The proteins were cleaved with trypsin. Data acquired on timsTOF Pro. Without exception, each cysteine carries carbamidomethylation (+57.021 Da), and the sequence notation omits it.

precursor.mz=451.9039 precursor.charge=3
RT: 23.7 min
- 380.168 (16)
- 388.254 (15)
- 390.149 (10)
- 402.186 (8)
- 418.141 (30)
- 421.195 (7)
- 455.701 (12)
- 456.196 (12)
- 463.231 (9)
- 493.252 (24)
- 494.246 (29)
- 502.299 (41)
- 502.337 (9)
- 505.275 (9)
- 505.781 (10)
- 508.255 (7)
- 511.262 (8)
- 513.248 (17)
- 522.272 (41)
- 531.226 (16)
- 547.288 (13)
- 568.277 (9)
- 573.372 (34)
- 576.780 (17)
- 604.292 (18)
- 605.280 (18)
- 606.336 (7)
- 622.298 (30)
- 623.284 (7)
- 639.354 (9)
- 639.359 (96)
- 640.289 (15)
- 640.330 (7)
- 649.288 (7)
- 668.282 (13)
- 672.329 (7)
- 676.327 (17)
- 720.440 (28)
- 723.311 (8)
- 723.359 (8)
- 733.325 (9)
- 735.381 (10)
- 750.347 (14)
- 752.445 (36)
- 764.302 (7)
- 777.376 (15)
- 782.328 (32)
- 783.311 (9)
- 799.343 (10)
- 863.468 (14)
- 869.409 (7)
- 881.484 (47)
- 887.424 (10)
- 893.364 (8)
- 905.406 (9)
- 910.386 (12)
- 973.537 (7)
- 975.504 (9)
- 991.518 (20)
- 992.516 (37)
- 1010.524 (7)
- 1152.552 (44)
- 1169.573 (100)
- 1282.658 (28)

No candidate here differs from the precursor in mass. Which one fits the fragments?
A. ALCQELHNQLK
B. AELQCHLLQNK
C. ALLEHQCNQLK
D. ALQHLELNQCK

Choose A, ALCQELHNQLK. The b and y ion matches total 9 for A, 4 for B, 5 for C and 3 for D.

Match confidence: 0.99
What each peak is: 380.17 is internal HNQ; 388.25 is y3; 418.14 is internal CQE; 456.20 is b4-NH3; 493.25 is internal LHNQ; 502.30 is y4; 505.28 is y8 2+; 505.78 is y8 2+ iso1; 508.26 is internal QELH; 531.23 is internal LCQE; 576.78 is y9-NH3 2+; 604.29 is b10 2+; 639.36 is y5; 752.45 is y6; 863.47 is y7-H2O; 881.48 is y7; 992.52 is y8-NH3; 1152.55 is y9-NH3; 1169.57 is y9; 1282.66 is y10